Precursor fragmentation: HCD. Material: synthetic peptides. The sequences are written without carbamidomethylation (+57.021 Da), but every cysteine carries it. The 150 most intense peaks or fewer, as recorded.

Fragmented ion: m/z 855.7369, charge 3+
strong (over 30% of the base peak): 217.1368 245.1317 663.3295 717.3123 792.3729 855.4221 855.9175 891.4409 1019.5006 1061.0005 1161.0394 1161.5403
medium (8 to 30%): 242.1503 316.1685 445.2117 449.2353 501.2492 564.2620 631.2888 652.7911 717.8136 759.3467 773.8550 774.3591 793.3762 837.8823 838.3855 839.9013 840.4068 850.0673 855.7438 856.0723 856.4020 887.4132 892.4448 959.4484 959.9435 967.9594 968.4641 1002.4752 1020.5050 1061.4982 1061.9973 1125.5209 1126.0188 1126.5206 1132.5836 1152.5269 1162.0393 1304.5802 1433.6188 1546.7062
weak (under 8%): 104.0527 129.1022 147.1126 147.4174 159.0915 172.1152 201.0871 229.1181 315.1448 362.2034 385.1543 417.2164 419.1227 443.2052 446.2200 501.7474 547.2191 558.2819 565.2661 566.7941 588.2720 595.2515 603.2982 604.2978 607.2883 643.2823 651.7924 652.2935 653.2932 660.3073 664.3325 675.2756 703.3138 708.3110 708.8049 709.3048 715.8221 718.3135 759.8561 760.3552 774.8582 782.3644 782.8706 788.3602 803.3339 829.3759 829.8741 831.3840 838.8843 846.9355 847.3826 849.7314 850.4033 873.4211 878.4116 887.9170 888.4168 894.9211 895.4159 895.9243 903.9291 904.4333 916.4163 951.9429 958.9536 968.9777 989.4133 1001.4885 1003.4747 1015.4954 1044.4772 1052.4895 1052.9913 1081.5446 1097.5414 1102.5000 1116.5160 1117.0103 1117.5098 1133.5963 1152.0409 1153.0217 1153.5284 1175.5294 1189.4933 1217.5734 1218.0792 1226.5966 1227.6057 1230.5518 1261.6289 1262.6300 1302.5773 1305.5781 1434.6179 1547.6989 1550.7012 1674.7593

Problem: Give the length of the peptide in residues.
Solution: 21 residues long.

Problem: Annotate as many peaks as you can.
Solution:
147.1126 y1
362.2034 y3
449.2353 y4
564.2620 y5
663.3295 y6
792.3729 y7
891.4409 y8
1019.5006 y9
1132.5836 y10
566.7941 y10^2
1261.6289 y11
1550.7012 y13
839.9013 y14^2
903.9291 y15^2
967.9594 y16^2
1061.0005 y17^2
1125.5209 y18^2
1161.0394 y19^2
1217.5734 y20^2
245.1317 b2
316.1685 b3
445.2117 b4
631.2888 b5
759.3467 b6
887.4132 b7
1015.4954 b8
1175.5294 b9
588.2720 b9^2
1304.5802 b10
652.7911 b10^2
1433.6188 b11
717.3123 b11^2
1546.7062 b12
773.8550 b12^2
1674.7593 b13
837.8823 b13^2
951.9429 b15^2
1102.5000 b18^2
129.1022 y1-H2O
774.3591 y7-H2O
1002.4752 y9-NH3
501.2492 y9-H2O^2
558.2819 y10-NH3^2
831.3840 y14-NH3^2
894.9211 y15-H2O^2
895.4159 y15-NH3^2
958.9536 y16-H2O^2
959.4484 y16-NH3^2
1052.4895 y17-NH3^2
1116.5160 y18-H2O^2
1152.0409 y19-H2O^2
1152.5269 y19-NH3^2
708.3110 b11-H2O^2
708.8049 b11-NH3^2
829.3759 b13-NH3^2
878.4116 b14-H2O^2
217.1368 a2
417.2164 a4
603.2982 a5
849.7314 parent-H2O^3
850.0673 parent-NH3^3
201.0871 int. AE
229.1181 int. VE
242.1503 int. LQ
315.1448 int. WQ
419.1227 int. CEE
443.2052 int. WQQ
547.2191 int. KCEE
104.0527 imm M
159.0915 imm W
501.7474 y9-H2O^2 M+1
565.2661 y5 M+1
604.2978 a5 M+1
653.2932 b10^2 M+1
664.3325 y6 M+1
709.3048 b11-NH3^2 M+1
717.8136 b11^2 M+1
718.3135 b11^2 M+2
760.3552 b6 M+1
793.3762 y7 M+1
829.8741 b13-NH3^2 M+1
838.3855 b13^2 M+1
838.8843 b13^2 M+2
840.4068 y14^2 M+1
850.4033 parent-NH3^3 M+1
888.4168 b7 M+1
892.4448 y8 M+1
895.9243 y15-NH3^2 M+1
904.4333 y15^2 M+1
959.9435 y16-NH3^2 M+1
968.4641 y16^2 M+1
1003.4747 y9-NH3 M+1
1020.5050 y9 M+1
1052.9913 y17-NH3^2 M+1
1061.4982 y17^2 M+1
1061.9973 y17^2 M+2
1117.0103 y18-H2O^2 M+1
1117.5098 y18-H2O^2 M+2
1126.0188 y18^2 M+1
1126.5206 y18^2 M+2
1133.5963 y10 M+1
1153.0217 y19-NH3^2 M+1
1153.5284 y19-NH3^2 M+2
1161.5403 y19^2 M+1
1162.0393 y19^2 M+2
1218.0792 y20^2 M+1
1262.6300 y11 M+1
1305.5781 b10 M+1
1434.6179 b11 M+1
1547.6989 b12 M+1

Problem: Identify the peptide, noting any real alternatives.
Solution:
* MLAEWQQKCEELQVEVDSSQK, probability 0.99

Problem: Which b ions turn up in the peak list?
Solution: b2, b3, b4, b5, b6, b7, b8, b9, b10, b11, b12, b13, b15 and b18.

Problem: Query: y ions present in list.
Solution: y1, y3, y4, y5, y6, y7, y8, y9, y10, y11, y13, y14, y15, y16, y17, y18, y19 and y20.